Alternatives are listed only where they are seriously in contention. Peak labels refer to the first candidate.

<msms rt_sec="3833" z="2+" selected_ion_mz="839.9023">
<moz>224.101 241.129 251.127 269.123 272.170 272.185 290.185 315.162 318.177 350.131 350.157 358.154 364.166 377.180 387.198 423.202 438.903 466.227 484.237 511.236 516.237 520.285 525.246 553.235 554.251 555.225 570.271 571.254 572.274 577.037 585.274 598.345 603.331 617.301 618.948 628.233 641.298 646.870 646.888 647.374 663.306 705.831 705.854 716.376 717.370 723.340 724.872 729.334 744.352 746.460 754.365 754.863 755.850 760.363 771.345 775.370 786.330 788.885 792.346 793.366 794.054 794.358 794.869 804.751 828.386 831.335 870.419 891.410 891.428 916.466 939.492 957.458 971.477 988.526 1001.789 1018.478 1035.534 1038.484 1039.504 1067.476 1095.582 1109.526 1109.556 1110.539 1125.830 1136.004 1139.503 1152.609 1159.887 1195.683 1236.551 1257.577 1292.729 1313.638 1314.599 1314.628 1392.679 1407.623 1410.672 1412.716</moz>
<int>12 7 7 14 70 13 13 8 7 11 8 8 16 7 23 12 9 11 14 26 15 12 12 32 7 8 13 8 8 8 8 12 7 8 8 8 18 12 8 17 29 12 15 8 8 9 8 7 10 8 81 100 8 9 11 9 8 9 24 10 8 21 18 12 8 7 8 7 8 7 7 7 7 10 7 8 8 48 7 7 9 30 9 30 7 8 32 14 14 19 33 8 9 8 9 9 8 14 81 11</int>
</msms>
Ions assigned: a2 at 241.129 | b2 at 269.123 | y2 at 272.170 | y3 at 387.198 | b4 at 423.202 | y8-NH3 2+ at 511.236 | y4 at 516.237 | b5-NH3 at 553.235 | b5 at 570.271 | b6 at 641.298 | y5 at 663.306 | y12 2+ at 705.831 | y13 2+ at 754.365 | y13 2+ isotope at 754.863 | b7-NH3 at 771.345 | y6 at 792.346 | b8-NH3 at 870.419 | y7 at 891.428 | y8 at 1038.484 | y9 at 1109.526 | y9 isotope at 1110.539 | y11 at 1313.638 | y12-H2O at 1392.679 | b12 at 1407.623 | y12 at 1410.672
Rank 1: [+57.0215]-NPPGFAFVEFEDPR
Est. probability: 0.80
Precursor neutral mass: 1677.790 Da

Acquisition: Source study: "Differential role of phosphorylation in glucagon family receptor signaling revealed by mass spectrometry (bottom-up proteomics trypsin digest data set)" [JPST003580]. Source organism: Homo sapiens. Sample conditions: strain: FreeStyle 293-F; material: cells; treatment: biotinylated GCGR agonist; dose: 1 µM; time: 10 min. Protease for the digest: trypsin.